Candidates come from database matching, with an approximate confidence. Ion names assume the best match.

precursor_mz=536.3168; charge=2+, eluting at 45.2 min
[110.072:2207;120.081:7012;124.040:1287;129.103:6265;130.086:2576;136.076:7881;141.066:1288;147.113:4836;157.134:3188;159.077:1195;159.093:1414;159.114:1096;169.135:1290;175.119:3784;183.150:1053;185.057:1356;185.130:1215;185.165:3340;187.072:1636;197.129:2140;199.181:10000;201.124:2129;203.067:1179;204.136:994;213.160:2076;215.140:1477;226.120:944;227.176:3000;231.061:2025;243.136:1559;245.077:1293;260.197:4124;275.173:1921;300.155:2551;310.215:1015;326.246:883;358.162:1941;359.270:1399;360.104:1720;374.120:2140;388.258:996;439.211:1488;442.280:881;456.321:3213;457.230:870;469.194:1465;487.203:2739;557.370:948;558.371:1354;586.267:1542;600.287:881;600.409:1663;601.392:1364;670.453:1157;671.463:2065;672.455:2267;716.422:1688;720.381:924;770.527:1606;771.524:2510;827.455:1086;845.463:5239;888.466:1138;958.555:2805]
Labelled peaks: 147.11 y1 +K | 260.20 y2 +L | 359.27 y3 +V | 601.39 y5 +EL | 716.42 y6 +D | 845.46 y7 +E | 958.56 y8 +L | 227.18 b2 +IL | 600.29 b5 +EDE | 129.10 y1-H2O | 130.09 y1-NH3 | 827.46 y7-H2O | 199.18 a2 | 326.25 int. LVL | 358.16 int. LED | 374.12 int. EDE | 457.23 int. DELV | 487.20 int. LEDE
Match: ILEDELVLK [high, 99%]
Precursor mass error: -3.1 ppm
Matched intensity: 38%
Cleavages seen: 8 of 8
Precursor neutral mass: 1070.619 Da
Stretches of unproven order: none
Looks chimeric with: ADIVITPVIK (2+), giving 187.07 b2 | 300.16 b3 | 456.32 y4 | 557.37 y5 | 670.45 y6

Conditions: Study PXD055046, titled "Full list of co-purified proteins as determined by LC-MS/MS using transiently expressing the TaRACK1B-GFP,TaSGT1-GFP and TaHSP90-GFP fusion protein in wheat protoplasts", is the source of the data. Taxon: Triticum aestivum. Recorded for this sample: material: protoplasts; genotype: transient expression of TaSGT1-GFP; treatment: bait TaSGT1-GFP; time: 16 h after transfection; extract: immunoprecipitation eluate. Proteins were subjected to digestion with trypsin. Fragmentation = HCD.